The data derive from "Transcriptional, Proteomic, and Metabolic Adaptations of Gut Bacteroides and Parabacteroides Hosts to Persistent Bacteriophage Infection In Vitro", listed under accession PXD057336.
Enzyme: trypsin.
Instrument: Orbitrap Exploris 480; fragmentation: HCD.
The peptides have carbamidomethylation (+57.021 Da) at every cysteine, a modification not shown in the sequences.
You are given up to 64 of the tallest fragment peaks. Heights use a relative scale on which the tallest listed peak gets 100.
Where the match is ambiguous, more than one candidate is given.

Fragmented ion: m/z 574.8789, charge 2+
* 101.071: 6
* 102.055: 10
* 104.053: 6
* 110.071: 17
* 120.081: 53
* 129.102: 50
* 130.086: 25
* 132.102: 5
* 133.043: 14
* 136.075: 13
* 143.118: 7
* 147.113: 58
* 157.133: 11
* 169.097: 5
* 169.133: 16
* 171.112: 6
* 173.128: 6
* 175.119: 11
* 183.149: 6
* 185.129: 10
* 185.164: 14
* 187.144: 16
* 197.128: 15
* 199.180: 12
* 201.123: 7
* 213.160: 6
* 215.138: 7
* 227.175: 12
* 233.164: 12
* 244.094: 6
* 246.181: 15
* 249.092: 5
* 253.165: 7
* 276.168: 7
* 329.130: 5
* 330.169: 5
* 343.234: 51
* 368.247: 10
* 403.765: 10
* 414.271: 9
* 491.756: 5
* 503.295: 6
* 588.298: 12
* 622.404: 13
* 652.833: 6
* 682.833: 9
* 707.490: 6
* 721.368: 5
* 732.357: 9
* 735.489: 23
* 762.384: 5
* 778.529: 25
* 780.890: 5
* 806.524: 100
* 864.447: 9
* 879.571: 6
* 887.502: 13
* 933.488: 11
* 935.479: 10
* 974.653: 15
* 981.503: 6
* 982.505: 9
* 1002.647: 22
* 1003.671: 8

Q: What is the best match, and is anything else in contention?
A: LRLPAALAPVK
Confidence: 0.99

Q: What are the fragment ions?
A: y1-H2O at 129.10, y1-NH3 at 130.09, y1 at 147.11, y2 at 246.18, b2-NH3 at 253.17, y3 at 343.23, b7^2 at 368.25, b8^2 at 403.77, y4 at 414.27, b6 at 622.40, a7 at 707.49, b7 at 735.49, a8 at 778.53, b8 at 806.52, y9 at 879.57, a10 at 974.65, b10 at 1002.65

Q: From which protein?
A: Glycine--tRNA ligase (glyQS, A0A139KUN0, Bacteroides intestinalis), residues 402 to 412.

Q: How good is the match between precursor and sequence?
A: Compared with the calculated m/z (574.8793), the error amounts to -0.8 ppm.